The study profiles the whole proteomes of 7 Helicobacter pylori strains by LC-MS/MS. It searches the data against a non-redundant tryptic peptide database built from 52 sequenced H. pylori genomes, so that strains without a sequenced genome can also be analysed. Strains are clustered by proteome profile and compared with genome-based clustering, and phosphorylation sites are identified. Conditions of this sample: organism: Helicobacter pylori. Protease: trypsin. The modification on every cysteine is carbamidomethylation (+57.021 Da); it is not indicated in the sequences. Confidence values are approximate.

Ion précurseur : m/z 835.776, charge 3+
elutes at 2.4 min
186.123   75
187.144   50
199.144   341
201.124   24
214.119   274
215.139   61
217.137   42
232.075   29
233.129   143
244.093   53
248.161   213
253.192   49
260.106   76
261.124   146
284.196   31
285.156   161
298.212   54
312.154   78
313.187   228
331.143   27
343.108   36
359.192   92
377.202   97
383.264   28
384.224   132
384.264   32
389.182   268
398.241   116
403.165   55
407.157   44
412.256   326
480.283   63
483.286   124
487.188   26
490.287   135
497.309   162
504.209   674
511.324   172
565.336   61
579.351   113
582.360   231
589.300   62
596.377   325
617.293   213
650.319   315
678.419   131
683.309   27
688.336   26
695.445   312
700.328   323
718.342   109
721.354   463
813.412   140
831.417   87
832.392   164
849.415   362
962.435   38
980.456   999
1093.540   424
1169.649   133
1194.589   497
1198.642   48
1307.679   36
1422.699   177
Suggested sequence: VVVNVALPYQDLTIMQACLETK (very high)
PTMs: only the fixed ones
Monoisotopic mass: 2504.3019 Da
Matched intensity: 82%
Bond coverage: 17 of 21
Order not fixed by the main ion series: P8-Q10, T21-K22
Fragment assignments:
  186.123 internal VN-CO
  187.144 internal LT-CO
  199.144 b(2)
  214.119 internal VN
  215.139 internal LT
  232.075 internal AC
  233.129 internal PY-CO
  244.093 internal QD
  248.161 y(2)
  260.106 internal MQ
  261.124 internal PY
  284.196 internal VAL
  285.156 internal NVA
  298.212 b(3)
  313.187 internal VVN
  331.143 internal MQA
  359.192 y(3)-H2O
  377.202 y(3)
  384.224 internal VNVA
  384.264 a(4)
  389.182 internal PYQ
  398.241 internal NVAL
  403.165 internal CLE
  407.157 internal YQD
  412.256 b(4)
  490.287 y(4)
  504.209 internal PYQD
  511.324 b(5)
  565.336 b(6)-NH3
  582.360 b(6)
  617.293 internal PYQDL
  650.319 y(5)
  678.419 b(7)-NH3
  695.445 b(7)
  718.342 internal PYQDLT
  721.354 y(6)
  832.392 y(7)-NH3
  849.415 y(7)
  980.456 y(8)
  1093.540 y(9)
  1194.589 y(10)
  1198.642 b(11)
  1307.679 y(11)
  1422.699 y(12)